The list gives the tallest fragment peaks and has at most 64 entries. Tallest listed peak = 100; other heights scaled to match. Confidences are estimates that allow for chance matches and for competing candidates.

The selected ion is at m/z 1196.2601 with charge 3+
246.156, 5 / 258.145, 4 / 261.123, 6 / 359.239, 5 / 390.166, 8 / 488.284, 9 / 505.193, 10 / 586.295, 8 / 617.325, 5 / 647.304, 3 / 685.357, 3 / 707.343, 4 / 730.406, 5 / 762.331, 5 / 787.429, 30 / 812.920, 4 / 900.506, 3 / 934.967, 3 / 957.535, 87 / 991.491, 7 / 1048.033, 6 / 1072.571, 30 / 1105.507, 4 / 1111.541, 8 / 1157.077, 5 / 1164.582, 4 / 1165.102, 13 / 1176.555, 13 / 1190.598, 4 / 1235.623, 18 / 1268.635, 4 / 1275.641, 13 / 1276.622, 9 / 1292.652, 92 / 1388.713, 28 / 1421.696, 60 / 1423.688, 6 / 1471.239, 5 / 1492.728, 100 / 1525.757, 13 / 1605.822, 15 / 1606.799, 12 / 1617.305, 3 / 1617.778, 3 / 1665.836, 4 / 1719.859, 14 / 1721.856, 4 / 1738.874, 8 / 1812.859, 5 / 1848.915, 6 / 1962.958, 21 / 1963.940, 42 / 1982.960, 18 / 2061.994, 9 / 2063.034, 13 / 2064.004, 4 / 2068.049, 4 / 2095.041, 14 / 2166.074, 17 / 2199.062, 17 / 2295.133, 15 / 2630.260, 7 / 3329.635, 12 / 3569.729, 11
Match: IGSPYEDTNKAVIHVNENLAEGYDGLGLEELAR
Certainty: 0.99
Molecular formula: C156H244N42O55
Theoretical neutral mass: 3585.7587 Da
Precursor error: -0.1 ppm
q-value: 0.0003
Protein match: Carbonate dehydratase (NVIE_017960, A0A060HSC1)
Organism: Nitrososphaera viennensis
Observed mass: 3585.758 Da
Order taken from the database: I1-S3, P4-E6, T8-K10, A32-R33
Annotated peaks:
246.156: y2+
359.239: y3+
488.284: y4+
617.325: y5+
730.406: y6+
787.429: y7+
900.506: y8+
957.535: y9+
1072.571: y10+
1235.623: y11+
1292.652: y12+
1421.696: y13+
1492.728: y14+
1605.822: y15+
1719.859: y16+
1848.915: y17+
1962.958: y18+
2061.994: y19+
2199.062: y20+
3329.635: y30+
258.145: b3+
647.304: b6+
762.331: b7+
1105.507: b10+
1176.555: b11+
1275.641: b12+
1388.713: b13+
1525.757: b14+
812.920: b15++
1738.874: b16+
991.491: b18++
2095.041: b19+
1048.033: b19++
2166.074: b20+
2295.133: b21+
2630.260: b24+
1606.799: b15-H2O+
1721.856: b16-NH3+
1963.940: b18-H2O+
1190.598: parent-NH3+++
261.123: int. PY
390.166: int. PYE
505.193: int. PYED

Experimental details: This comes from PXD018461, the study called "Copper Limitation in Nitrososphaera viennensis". Sample: Nitrososphaera viennensis EN76. Experimental condition: strain: EN76; material: cells; treatment: copper limitation (TETA chelator); time: 13 days; extract: TRIzol protein extract. The digestion used trypsin. Data were collected on Q Exactive Plus. Where isotope peaks gave a fragment's charge, it was converted to its singly charged m/z.